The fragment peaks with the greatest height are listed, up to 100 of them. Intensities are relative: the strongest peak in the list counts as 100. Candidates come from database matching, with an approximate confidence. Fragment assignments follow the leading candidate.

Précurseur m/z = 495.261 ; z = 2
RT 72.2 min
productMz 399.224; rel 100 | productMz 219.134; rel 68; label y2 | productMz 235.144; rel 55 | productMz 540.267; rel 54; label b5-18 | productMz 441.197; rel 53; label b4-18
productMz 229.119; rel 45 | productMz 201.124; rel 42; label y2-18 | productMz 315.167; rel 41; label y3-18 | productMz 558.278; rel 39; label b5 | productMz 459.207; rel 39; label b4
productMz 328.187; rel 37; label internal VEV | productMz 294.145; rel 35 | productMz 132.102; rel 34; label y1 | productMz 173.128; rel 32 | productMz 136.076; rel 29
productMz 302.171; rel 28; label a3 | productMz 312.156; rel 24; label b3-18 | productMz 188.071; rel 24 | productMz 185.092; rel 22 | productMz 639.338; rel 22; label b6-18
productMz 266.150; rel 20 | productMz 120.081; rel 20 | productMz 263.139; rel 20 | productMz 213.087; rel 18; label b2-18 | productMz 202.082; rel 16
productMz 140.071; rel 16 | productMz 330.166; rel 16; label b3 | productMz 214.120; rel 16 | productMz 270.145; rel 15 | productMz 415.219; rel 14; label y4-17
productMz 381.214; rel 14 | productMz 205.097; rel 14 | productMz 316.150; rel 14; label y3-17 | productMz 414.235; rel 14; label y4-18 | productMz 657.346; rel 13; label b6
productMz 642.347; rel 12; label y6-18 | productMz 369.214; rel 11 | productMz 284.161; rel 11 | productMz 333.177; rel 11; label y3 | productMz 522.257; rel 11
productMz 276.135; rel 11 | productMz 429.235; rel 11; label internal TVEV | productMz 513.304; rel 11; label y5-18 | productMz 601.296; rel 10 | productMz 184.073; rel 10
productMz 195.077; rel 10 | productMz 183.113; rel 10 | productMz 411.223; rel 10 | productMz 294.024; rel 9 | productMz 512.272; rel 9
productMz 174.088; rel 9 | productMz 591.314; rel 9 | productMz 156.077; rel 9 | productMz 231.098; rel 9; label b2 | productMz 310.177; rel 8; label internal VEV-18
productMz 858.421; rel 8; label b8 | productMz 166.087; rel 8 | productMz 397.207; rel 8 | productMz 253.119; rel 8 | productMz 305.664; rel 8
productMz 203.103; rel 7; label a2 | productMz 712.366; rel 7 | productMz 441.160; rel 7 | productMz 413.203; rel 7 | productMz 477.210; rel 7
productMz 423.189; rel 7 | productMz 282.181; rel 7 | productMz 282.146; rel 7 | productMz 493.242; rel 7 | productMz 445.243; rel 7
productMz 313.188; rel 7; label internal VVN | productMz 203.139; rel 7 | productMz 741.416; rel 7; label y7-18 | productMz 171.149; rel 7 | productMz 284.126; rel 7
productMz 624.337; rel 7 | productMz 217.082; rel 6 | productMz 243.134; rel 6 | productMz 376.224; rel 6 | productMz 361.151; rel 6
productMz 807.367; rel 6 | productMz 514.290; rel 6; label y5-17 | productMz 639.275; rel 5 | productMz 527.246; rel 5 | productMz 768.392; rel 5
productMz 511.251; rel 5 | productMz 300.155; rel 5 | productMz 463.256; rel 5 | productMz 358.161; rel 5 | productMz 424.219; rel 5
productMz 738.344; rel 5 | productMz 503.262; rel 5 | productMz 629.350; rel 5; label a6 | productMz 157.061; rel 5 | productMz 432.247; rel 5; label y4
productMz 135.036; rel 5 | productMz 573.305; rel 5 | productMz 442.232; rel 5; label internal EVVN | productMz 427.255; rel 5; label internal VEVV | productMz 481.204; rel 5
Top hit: ETVEVVNSL
Confidence: confident, 99%
Elemental formula: C42H72N10O17 | Matched intensity: 45% | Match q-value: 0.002 | From protein: Caprin-1 (CAPRIN1, Q14444) | Observed mass: 988.507 Da | Order taken from the database: E1-T2

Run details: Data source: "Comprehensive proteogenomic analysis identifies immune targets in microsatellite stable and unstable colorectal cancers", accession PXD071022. The sample derives from Homo sapiens. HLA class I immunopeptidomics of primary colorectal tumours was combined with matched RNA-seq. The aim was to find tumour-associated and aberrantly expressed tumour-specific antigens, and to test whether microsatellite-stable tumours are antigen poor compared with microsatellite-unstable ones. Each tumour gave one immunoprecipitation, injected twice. Experimental condition: material: primary tumor tissue (large intestine); clinical group: colorectal adenocarcinoma; extract: HLA class I peptides (W6/32 immunoprecipitation). There was no protease digestion in this experiment. Instrument | Orbitrap Ascend.